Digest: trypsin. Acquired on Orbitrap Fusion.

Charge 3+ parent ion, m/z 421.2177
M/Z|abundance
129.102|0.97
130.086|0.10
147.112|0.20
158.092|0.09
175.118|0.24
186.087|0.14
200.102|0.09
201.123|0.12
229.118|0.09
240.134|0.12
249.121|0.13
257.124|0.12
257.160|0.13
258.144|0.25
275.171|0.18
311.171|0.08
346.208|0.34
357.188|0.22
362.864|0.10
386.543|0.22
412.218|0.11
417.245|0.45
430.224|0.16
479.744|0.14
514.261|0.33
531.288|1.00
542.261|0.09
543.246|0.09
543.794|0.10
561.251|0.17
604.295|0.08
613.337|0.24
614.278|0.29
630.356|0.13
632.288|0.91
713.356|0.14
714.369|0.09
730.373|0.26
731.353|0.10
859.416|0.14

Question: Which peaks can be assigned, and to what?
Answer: y1 +K at 147.112, y2 +Q at 275.171, y3 +A at 346.208, y4 +A at 417.245, y5 +N at 531.288, y6 +V at 630.356, b5 at 561.251, b6 +A at 632.288, b7 +V at 731.353, y1-H2O at 129.102, y1-NH3 at 130.086, y2-H2O at 257.160, y2-NH3 at 258.144, y5-NH3 at 514.261, b6-H2O at 614.278, a6 at 604.295, int(NA-CO) at 158.092, int(NA) at 186.087, int(AQ) at 200.102, int(NAA) at 257.124

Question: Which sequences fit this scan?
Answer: SDKTEAVNAAQK
Est. probability: 0.99